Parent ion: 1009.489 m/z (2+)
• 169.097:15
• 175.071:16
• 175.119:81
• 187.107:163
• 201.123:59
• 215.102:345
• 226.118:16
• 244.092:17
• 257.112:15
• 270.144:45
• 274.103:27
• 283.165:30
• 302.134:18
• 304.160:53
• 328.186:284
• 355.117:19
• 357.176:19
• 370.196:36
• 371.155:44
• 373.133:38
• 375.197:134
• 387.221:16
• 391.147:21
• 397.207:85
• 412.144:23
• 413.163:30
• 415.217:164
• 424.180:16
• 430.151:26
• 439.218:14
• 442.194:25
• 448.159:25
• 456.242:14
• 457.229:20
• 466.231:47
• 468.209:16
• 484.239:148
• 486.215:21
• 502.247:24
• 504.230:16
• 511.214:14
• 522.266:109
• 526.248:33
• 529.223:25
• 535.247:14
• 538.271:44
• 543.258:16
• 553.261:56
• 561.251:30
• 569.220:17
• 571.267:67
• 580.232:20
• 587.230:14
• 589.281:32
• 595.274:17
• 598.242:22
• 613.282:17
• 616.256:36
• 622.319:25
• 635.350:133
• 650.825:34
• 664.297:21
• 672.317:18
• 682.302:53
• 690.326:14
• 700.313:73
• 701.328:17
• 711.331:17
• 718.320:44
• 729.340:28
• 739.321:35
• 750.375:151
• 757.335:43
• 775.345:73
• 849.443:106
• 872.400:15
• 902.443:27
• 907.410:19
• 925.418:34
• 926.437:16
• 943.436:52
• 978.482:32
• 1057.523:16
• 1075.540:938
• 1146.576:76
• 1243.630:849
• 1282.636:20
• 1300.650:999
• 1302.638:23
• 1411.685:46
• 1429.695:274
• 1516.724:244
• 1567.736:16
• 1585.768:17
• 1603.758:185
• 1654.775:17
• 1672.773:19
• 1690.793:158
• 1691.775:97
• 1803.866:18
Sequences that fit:
1. DVLSSSEGPAPEVDLFAER [99%]
Modified residues: none | Elemental formula: C87H136N22O33 | Theoretical neutral mass: 2016.9640 Da | Matched intensity: 84%
Fragment ions: 169.097 int PA; 175.071 int SS; 175.119 y1; 187.107 a2; 201.123 int LS; 215.102 b2; 226.118 int GPA; 274.103 int SEG; 304.160 y2; 328.186 b3; 371.155 int SEGP; 375.197 y3; 387.221 a4; 391.147 int SSSE; 397.207 b4-H2O; 415.217 b4; 457.229 int EVDL; 484.239 b5-H2O; 502.247 b5; 522.266 y4; 538.271 y9 2+; 571.267 b6-H2O; 589.281 b6; 622.319 y11 2+; 635.350 y5; 650.825 y12 2+; 690.326 a7; 700.313 b7-H2O; 718.320 b7; 750.375 y6; 757.335 b8-H2O; 775.345 b8; 849.443 y7; 872.400 b9; 902.443 y17 2+; 925.418 b10-H2O; 943.436 b10; 978.482 y8; 1057.523 y9-H2O; 1075.540 y9; 1146.576 y10; 1243.630 y11; 1282.636 y12-H2O; 1300.650 y12; 1411.685 y13-H2O; 1429.695 y13; 1516.724 y14; 1603.758 y15; 1672.773 y16-H2O; 1690.793 y16; 1803.866 y17

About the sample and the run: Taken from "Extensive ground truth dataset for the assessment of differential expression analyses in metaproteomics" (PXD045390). A ground-truth metaproteomics dataset built to benchmark statistical methods for differential protein abundance. Six microbes were grown in biological quadruplicate under one or two conditions (temperature, light, medium, or closely related strains) and their peptides were mixed at defined ratios into three background matrices (mouse feces, sterile corn root, gnotobiotic mouse feces), giving 13 mixes of different complexity in quadruplicate; pure cultures were also measured. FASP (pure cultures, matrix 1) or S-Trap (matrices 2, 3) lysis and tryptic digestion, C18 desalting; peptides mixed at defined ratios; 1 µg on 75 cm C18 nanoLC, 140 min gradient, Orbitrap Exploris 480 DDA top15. Cleaved with trypsin. Instrument: Orbitrap Exploris 480, HCD.